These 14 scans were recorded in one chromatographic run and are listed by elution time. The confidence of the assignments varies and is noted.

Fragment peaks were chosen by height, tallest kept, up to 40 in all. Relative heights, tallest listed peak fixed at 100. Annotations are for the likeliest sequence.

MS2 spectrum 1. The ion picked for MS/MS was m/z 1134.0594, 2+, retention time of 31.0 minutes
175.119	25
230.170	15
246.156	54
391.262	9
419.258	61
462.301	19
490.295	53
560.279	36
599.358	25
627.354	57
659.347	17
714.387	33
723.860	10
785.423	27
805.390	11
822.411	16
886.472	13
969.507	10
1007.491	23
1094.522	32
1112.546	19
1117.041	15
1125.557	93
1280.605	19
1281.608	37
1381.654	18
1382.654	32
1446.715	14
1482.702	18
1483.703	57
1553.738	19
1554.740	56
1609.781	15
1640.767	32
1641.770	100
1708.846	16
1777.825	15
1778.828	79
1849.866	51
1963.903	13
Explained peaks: 175.119 y1; 246.156 y2; 391.262 a1; 419.258 b1; 462.301 a2; 490.295 b2; 560.279 y6; 599.358 a3; 627.354 b3; 659.347 y7; 714.387 b4; 785.423 b5; 805.390 y8-NH3; 822.411 y8; 886.472 b6; 969.507 b7-H2O; 1007.491 y10; 1094.522 y11; 1125.557 parent-NH3^2+; 1280.605 y12; 1381.654 y13; 1482.702 y14; 1553.738 y15; 1640.767 y16; 1777.825 y17
Peptide: [TMTpro]-NAHSATTWSGQYVGGAEAR
Est. probability: 99%
Other contenders: -
PTMs: a TMTpro tag on the N-terminus | Theoretical neutral mass: 2266.1051 Da | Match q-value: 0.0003 | From protein: Streptavidin (P22629) | Protein's organism: Streptomyces avidinii

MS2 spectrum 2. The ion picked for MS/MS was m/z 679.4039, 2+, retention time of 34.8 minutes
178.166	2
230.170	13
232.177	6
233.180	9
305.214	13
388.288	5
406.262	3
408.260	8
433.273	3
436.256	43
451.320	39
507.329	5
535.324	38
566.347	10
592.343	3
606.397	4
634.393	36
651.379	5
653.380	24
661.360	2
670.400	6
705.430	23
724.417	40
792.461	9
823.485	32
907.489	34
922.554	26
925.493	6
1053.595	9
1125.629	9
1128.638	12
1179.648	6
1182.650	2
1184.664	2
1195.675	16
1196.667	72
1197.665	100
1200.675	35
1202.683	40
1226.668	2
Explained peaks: 305.214 whole tag; 408.260 a1; 436.256 b1; 451.320 y1; 507.329 a2; 535.324 b2; 566.347 y2; 606.397 a3; 634.393 b3; 653.380 y3; 670.400 parent-H2O^2+; 705.430 b4; 724.417 y4; 792.461 b5; 823.485 y5; 907.489 b6; 922.554 y6
Peptide: [TMTpro]-MVVASDK[TMTpro]
Est. probability: 99%
Other contenders: -
PTMs: a TMTpro tag on the N-terminus and a TMTpro tag on K7 | Theoretical neutral mass: 1356.7932 Da | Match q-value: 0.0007 | From protein: Monofunctional C1-tetrahydrofolate synthase, mitochondrial (Mthfd1l, Q3V3R1) | Protein's organism: Mus musculus

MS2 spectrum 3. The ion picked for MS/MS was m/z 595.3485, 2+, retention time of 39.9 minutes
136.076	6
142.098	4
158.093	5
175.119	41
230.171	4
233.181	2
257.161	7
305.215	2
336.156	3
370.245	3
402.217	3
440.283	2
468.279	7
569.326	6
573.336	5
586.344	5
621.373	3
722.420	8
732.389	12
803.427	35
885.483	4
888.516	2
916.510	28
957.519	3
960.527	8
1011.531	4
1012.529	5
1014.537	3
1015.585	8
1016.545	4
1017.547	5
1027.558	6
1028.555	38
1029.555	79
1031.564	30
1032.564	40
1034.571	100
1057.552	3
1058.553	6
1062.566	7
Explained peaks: 136.076 imm. Y; 158.093 y1-NH3; 175.119 y1; 257.161 y2-NH3; 305.215 whole tag; 336.156 internal-TYA; 370.245 y3-NH3; 440.283 a1; 468.279 b1; 569.326 b2; 586.344 parent-H2O^2+; 621.373 y5; 722.420 y6; 732.389 b3; 803.427 b4; 888.516 a5; 916.510 b5; 1015.585 b6
Peptide: [TMTpro]-YTYALVR
Est. probability: 99%
Other contenders: -
PTMs: a TMTpro tag on the N-terminus | Theoretical neutral mass: 1188.6827 Da | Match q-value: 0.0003 | From protein: UBX domain-containing protein 6 (Ubxn6, Q99PL6) | Protein's organism: Mus musculus

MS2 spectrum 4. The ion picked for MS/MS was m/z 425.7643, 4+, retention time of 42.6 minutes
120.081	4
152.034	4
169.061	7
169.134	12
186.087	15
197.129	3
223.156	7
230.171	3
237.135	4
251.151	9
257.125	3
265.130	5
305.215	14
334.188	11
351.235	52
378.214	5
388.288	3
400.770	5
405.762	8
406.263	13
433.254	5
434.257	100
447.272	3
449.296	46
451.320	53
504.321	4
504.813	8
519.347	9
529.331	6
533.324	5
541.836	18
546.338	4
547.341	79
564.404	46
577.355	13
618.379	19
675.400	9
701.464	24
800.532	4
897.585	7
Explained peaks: 169.134 internal-PV-CO; 186.087 internal-GQ; 197.129 internal-PV; 223.156 internal-HL-CO; 237.135 internal-VH; 251.151 internal-HL; 257.125 internal-AGQ; 305.215 whole tag; 334.188 internal-PVH; 351.235 y3^2+; 400.770 y4^2+; 406.263 a1; 434.257 b1; 447.272 internal-PVHL; 449.296 y5^2+; 451.320 y1; 504.813 y6-NH3^2+; 519.347 a2; 529.331 b2-H2O; 533.324 y7-NH3^2+; 541.836 y7^2+; 547.341 b2; 564.404 y2; 577.355 y8^2+; 618.379 b3; 675.400 b4; 701.464 y3; 800.532 y4; 897.585 y5
Peptide: [TMTpro]-ELAGQPVHLK[TMTpro]
Est. probability: 99%
Other contenders: -
PTMs: a TMTpro tag on the N-terminus and a TMTpro tag on K10 | Theoretical neutral mass: 1699.0278 Da | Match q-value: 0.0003 | From protein: Calpain-1 catalytic subunit (Capn1, O35350) | Protein's organism: Mus musculus

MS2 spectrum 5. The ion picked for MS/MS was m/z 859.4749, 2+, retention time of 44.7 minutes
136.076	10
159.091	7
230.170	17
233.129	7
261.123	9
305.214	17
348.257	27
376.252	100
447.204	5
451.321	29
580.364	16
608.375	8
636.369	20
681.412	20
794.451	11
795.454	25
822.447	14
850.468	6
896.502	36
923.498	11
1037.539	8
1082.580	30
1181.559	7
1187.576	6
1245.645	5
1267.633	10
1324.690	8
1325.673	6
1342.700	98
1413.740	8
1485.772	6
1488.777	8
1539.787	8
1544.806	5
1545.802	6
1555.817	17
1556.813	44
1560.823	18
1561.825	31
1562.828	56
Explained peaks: 136.076 imm. Y; 159.091 imm. W; 233.129 internal-PY-CO; 261.123 internal-PY; 305.214 whole tag; 348.257 a1; 376.252 b1; 447.204 internal-PYW; 451.321 y1; 580.364 y2; 608.375 a3; 636.369 b3; 681.412 y3; 794.451 a4; 795.454 y4; 822.447 b4; 850.468 parent-H2O^2+; 896.502 y5; 923.498 b5; 1037.539 b6; 1082.580 y6; 1245.645 y7; 1267.633 b8; 1324.690 y8-H2O; 1325.673 y8-NH3; 1342.700 y8
Peptide: [TMTpro]-APYWTNTEK[TMTpro]
Est. probability: 99%
Other contenders: -
PTMs: a TMTpro tag on the N-terminus and a TMTpro tag on K9 | Theoretical neutral mass: 1716.9332 Da | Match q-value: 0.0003 | From protein: Fibroblast growth factor receptor 2 (Fgfr2, P21803) | Protein's organism: Mus musculus

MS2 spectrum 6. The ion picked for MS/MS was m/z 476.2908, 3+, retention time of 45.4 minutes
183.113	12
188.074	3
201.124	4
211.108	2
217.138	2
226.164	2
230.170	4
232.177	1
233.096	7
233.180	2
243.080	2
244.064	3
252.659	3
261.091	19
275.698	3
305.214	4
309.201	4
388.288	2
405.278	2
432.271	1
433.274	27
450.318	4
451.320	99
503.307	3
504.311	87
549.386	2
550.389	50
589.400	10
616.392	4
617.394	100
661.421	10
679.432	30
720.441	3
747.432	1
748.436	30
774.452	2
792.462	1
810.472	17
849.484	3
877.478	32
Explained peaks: 226.164 y1^2+; 233.096 internal-ME-CO; 243.080 internal-ME-H2O; 261.091 internal-ME; 275.698 y2^2+; 305.214 whole tag; 405.278 a1; 433.274 b1; 451.320 y1; 504.311 b2; 550.389 y2; 589.400 a3; 617.394 b3; 661.421 y3-H2O; 679.432 y3; 720.441 a4; 748.436 b4; 792.462 y4-H2O; 810.472 y4; 849.484 a5; 877.478 b5
Peptide: [TMTpro]-QALMEVK[TMTpro]
Est. probability: 99%
Other contenders: -
PTMs: a TMTpro tag on the N-terminus and a TMTpro tag on K7 | Theoretical neutral mass: 1425.8511 Da | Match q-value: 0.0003 | From protein: Hexokinase-1 (Hk1, P17710) | Protein's organism: Mus musculus

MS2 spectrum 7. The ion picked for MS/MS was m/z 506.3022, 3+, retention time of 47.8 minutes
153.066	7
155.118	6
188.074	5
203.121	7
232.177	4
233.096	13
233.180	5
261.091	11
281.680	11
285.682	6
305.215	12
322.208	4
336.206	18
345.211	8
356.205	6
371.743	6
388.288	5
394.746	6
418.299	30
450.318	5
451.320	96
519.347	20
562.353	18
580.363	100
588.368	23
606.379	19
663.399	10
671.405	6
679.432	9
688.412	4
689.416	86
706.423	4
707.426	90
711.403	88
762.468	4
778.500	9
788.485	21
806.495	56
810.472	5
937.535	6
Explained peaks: 233.096 internal-ME-CO; 261.091 internal-ME; 281.680 y2-H2O^2+; 305.215 whole tag; 356.205 y3^2+; 418.299 b1; 451.320 y1; 519.347 b2; 562.353 y2-H2O; 580.363 y2; 588.368 b3-H2O; 606.379 b3; 679.432 a4; 689.416 b4-H2O; 707.426 b4; 711.403 y3; 778.500 a5; 788.485 b5-H2O; 806.495 b5; 810.472 y4; 937.535 b6
Peptide: [TMTpro]-LTSTVMEK[TMTpro]
Est. probability: 99%
Other contenders: -
PTMs: a TMTpro tag on the N-terminus and a TMTpro tag on K8 | Theoretical neutral mass: 1515.8828 Da | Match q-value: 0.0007 | From protein: Cell division cycle protein 16 homolog (Cdc16, Q8R349) | Protein's organism: Mus musculus

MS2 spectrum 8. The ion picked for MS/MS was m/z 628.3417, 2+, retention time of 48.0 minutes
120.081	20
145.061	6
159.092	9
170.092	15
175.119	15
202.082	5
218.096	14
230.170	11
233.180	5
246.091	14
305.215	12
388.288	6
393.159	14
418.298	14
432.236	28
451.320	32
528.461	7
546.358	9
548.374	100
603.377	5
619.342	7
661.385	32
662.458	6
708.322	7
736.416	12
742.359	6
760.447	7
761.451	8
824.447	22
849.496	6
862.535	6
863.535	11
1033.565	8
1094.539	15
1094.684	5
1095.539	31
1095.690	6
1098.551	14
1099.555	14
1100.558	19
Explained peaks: 159.092 imm. W; 175.119 y1; 305.215 whole tag; 432.236 y3; 619.342 parent-H2O^2+; 824.447 b4
Peptide: [TMTpro]-YLQDWAR
Est. probability: 80%
Other contenders: something else - 20%

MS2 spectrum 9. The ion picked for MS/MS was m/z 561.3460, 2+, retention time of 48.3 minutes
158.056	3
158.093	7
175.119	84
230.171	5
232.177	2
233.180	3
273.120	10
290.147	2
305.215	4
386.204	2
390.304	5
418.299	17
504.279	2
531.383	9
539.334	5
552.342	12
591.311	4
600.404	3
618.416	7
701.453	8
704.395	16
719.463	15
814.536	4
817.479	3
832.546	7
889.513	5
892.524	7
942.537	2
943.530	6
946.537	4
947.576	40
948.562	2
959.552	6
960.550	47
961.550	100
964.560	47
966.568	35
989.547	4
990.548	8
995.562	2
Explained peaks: 158.093 y1-NH3; 175.119 y1; 273.120 y2-NH3; 290.147 y2; 305.215 whole tag; 386.204 y3-NH3; 390.304 a1; 418.299 b1; 504.279 y4; 531.383 b2; 552.342 parent-H2O^2+; 591.311 y5; 600.404 b3-H2O; 618.416 b3; 701.453 b4-H2O; 704.395 y6; 719.463 b4; 814.536 b5-H2O; 832.546 b5; 947.576 b6
Peptide: [TMTpro]-ILSTIDR
Est. probability: 99%
Other contenders: -
PTMs: a TMTpro tag on the N-terminus | Theoretical neutral mass: 1120.6777 Da | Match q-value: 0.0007 | From protein: 26S proteasome regulatory subunit 6B (Psmc4, P54775) | Protein's organism: Mus musculus

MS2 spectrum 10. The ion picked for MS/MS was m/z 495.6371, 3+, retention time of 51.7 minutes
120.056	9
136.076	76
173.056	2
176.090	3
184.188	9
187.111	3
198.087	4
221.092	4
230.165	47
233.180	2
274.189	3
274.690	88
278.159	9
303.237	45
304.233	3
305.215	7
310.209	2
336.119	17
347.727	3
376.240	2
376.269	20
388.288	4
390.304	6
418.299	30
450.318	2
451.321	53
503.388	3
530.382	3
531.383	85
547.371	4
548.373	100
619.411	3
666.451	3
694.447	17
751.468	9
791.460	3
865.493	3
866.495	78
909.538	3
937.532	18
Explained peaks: 136.076 imm. Y; 173.056 internal-GD; 221.092 internal-YG; 274.690 y2^2+; 305.215 whole tag; 310.209 y3^2+; 336.119 internal-YGD; 390.304 a1; 418.299 b1; 451.321 y1; 503.388 a2; 531.383 b2; 548.373 y2; 619.411 y3; 666.451 a3; 694.447 b3; 751.468 b4; 791.460 y5; 866.495 b5; 909.538 a6; 937.532 b6
Peptide: [TMTpro]-LLYGDAPK[TMTpro]
Est. probability: 99%
Other contenders: -
PTMs: a TMTpro tag on the N-terminus and a TMTpro tag on K8 | Theoretical neutral mass: 1483.8896 Da | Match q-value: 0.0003 | From protein: Ras-specific guanine nucleotide-releasing factor 1 (Rasgrf1, P27671) | Protein's organism: Mus musculus

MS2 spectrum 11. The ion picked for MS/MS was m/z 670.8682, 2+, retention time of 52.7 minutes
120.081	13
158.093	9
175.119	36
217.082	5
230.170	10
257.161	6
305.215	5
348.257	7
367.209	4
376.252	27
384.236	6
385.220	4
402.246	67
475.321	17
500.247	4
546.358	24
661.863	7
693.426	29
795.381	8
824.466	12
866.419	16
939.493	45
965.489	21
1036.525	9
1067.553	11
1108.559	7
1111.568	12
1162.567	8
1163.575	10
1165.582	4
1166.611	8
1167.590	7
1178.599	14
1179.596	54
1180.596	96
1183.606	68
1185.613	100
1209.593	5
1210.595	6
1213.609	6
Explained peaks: 120.081 imm. F; 158.093 y1-NH3; 175.119 y1; 257.161 y2-NH3; 305.215 whole tag; 348.257 a1; 376.252 b1; 384.236 y3-H2O; 385.220 y3-NH3; 402.246 y3; 475.321 b2; 500.247 y4-NH3; 546.358 b3; 661.863 parent-H2O^2+; 693.426 b4; 795.381 y6; 824.466 b5; 866.419 y7; 939.493 b6; 965.489 y8; 1067.553 b7; 1166.611 b8
Peptide: [TMTpro]-AVAFMDQVR
Est. probability: 99%
Other contenders: -
PTMs: a TMTpro tag on the N-terminus | Theoretical neutral mass: 1339.7243 Da | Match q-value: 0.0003 | From protein: Nuclear receptor subfamily 2 group F member 6 (Nr2f6, P43136) | Protein's organism: Mus musculus

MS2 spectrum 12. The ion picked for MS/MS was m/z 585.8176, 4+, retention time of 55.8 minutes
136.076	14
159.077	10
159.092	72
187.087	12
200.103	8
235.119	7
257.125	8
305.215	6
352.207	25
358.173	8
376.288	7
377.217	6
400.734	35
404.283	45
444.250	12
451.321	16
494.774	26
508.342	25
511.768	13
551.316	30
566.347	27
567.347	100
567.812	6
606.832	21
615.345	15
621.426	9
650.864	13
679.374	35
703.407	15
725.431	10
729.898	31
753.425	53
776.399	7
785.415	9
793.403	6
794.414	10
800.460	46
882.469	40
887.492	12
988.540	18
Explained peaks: 136.076 imm. Y; 159.077 internal-TG; 159.092 imm. W; 200.103 internal-AQ; 235.119 internal-PH; 257.125 internal-GAQ; 305.215 whole tag; 352.207 y3^2+; 358.173 internal-TGAQ; 376.288 a1; 400.734 y4^2+; 404.283 b1; 444.250 y5^2+; 451.321 y1; 494.774 y6^2+; 551.316 y7^2+; 566.347 y2; 567.347 b2; 606.832 y8-NH3^2+; 615.345 y8^2+; 650.864 y9^2+; 679.374 y10^2+; 703.407 y3; 725.431 a3; 729.898 y11^2+; 753.425 b3; 785.415 y12-H2O^2+; 794.414 y12^2+; 800.460 y4; 882.469 b4; 887.492 y5; 988.540 y6
Peptide: [TMTpro]-VYWETGAQITSPHDK[TMTpro]
Est. probability: 99%
Other contenders: -
PTMs: a TMTpro tag on the N-terminus and a TMTpro tag on K15 | Theoretical neutral mass: 2339.2407 Da | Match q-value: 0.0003 | From protein: Glucose 1,6-bisphosphate synthase (Pgm2l1, Q8CAA7) | Protein's organism: Mus musculus

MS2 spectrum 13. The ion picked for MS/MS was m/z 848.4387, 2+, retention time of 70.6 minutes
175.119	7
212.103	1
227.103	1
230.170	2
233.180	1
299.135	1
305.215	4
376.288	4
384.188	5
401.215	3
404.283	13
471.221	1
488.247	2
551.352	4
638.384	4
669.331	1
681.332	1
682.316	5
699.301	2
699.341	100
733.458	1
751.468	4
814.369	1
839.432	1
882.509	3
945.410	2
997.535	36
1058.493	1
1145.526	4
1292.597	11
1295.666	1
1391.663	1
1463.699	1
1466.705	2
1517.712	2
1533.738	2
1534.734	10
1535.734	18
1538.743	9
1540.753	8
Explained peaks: 175.119 y1; 212.103 internal-PN; 227.103 internal-PE; 299.135 internal-PNS; 305.215 whole tag; 376.288 a1; 384.188 y3-NH3; 401.215 y3; 404.283 b1; 471.221 y4-NH3; 488.247 y4; 551.352 b2; 638.384 b3; 681.332 y6-H2O; 682.316 y6-NH3; 699.341 y6; 733.458 b4-H2O; 751.468 b4; 814.369 y7; 839.432 parent-H2O^2+; 882.509 b5; 945.410 y8; 997.535 b6; 1058.493 y9; 1145.526 y10; 1292.597 y11; 1295.666 b9
Peptide: [TMTpro]-VFSLMDPNSPER
Est. probability: 99%
Other contenders: -
PTMs: a TMTpro tag on the N-terminus | Theoretical neutral mass: 1694.8622 Da | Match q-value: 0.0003 | From protein: Golgi to ER traffic protein 4 homolog (Get4, Q9D1H7) | Protein's organism: Mus musculus

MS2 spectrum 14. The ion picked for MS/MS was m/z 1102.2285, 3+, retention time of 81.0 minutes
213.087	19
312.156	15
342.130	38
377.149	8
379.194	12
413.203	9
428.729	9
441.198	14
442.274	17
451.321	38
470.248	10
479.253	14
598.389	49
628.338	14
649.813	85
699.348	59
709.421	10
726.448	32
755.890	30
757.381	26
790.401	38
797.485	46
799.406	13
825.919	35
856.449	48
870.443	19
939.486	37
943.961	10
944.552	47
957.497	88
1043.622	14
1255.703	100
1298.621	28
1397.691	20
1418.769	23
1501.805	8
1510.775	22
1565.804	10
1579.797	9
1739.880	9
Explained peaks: 213.087 internal-PD; 312.156 internal-PDV; 342.130 internal-PED; 377.149 internal-SAAM[Oxidation]; 379.194 b4^2+; 428.729 b5^2+; 441.198 internal-PEDV; 442.274 b1; 451.321 y1; 470.248 b6-H2O^2+; 479.253 b6^2+; 598.389 y2; 628.338 b3; 649.813 b9^2+; 699.348 b10^2+; 709.421 y3-NH3; 726.448 y3; 755.890 b11^2+; 757.381 b4; 790.401 b12-H2O^2+; 797.485 y4; 799.406 b12^2+; 825.919 b13-H2O^2+; 856.449 b5; 870.443 b14^2+; 939.486 b6-H2O; 943.961 b15^2+; 944.552 y5; 957.497 b6; 1043.622 y6; 1255.703 y8; 1298.621 b9; 1397.691 b10; 1418.769 y9; 1501.805 y10-CH4SO; 1510.775 b11; 1565.804 y10; 1579.797 b12-H2O; 1739.880 b14
Peptide: [TMTpro]-HGEEVTPEDVLSAAM[Oxidation]YPDVFAQFK[TMTpro]
Est. probability: 99%
Other contenders: -
PTMs: a TMTpro tag on the N-terminus, oxidation on M15 and a TMTpro tag on K24 | Theoretical neutral mass: 3303.6619 Da | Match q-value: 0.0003

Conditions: Organism: Mus musculus. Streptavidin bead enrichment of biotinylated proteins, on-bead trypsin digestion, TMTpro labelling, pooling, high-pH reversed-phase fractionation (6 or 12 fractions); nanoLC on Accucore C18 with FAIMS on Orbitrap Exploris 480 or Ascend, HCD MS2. Sample conditions: extract: streptavidin-enriched biotinylated proteins; fraction: fraction 7. Digestion: trypsin. Fragmentation mode: HCD.